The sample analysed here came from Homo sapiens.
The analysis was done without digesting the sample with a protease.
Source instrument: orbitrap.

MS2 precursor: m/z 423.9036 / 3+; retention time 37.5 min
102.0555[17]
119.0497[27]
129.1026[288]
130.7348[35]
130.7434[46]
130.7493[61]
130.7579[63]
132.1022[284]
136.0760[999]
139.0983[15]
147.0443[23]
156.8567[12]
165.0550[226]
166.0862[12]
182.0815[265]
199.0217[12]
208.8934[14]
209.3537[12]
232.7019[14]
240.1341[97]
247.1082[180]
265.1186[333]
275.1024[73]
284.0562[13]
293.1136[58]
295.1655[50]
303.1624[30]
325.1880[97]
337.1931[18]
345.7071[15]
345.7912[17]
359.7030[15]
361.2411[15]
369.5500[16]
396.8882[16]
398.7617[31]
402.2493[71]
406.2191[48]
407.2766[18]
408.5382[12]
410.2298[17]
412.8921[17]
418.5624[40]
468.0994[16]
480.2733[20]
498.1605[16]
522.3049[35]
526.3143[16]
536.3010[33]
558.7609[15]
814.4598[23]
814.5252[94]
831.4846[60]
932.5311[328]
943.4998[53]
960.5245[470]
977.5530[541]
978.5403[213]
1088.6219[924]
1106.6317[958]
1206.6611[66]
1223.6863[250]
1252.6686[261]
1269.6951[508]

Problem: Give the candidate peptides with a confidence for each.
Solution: YERRLIEKY
Conf.: 99%

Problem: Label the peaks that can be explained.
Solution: 102.0555 [immonium E], 136.0760 [immonium Y], 182.0815 [y1], 265.1186 [a2], 275.1024 [b2-H2O], 293.1136 [b2], 303.1624 [b4++], 359.7030 [b5++], 369.5500 [y8+++], 536.3010 [b8-NH3++], 814.4598 [b6-NH3], 831.4846 [b6], 932.5311 [a7], 943.4998 [b7-NH3], 960.5245 [b7], 1088.6219 [b8], 1106.6317 [y8], 1269.6951 [parent]